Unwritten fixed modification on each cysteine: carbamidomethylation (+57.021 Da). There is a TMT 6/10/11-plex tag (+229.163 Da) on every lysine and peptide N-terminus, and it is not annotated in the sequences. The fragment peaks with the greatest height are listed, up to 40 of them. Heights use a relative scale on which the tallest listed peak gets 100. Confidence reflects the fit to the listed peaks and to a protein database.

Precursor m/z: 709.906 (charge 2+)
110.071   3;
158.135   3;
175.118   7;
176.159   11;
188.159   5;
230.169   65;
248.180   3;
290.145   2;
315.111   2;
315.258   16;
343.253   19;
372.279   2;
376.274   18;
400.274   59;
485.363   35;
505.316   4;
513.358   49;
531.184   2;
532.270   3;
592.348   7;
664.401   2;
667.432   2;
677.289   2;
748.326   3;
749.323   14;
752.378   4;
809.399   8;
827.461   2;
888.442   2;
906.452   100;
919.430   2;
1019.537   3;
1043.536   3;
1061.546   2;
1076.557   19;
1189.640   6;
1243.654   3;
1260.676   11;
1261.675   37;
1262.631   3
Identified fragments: cleaved tag at 230.169 | internal PGC at 315.111 | a1 at 315.258 | b1 at 343.253 | a2 at 372.279 | y1 at 376.274 | b2 at 400.274 | a3 at 485.363 | y2 at 505.316 | b3 at 513.358 | internal PGCSE at 531.184 | y3 at 592.348 | b5 at 667.432 | y4 at 752.378 | y5 at 809.399 | b6 at 827.461 | y6-H2O at 888.442 | y6 at 906.452 | y7 at 1019.537 | b8 at 1043.536 | y8 at 1076.557
Top candidate: IGIPGCSEK (very high)
Formula: C56[13C]8H109N13[15N]2O18S
Theoretical neutral mass: 1417.8005 Da
Cleavages seen: 8 of 8
Source protein: Exosome complex component RRP46 (NEMVEDRAFT_v1g99151, A7RZV7)
Location: 71-79
Measured neutral mass: 1417.797 Da
Order taken from the database: none

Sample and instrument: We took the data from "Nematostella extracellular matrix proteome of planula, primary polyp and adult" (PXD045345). The analysed material came from Nematostella vectensis. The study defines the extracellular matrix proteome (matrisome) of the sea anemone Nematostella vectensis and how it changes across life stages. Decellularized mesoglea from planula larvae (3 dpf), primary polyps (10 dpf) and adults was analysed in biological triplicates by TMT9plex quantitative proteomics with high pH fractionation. Proteins were proteolysed with trypsin. Data were collected on Q Exactive.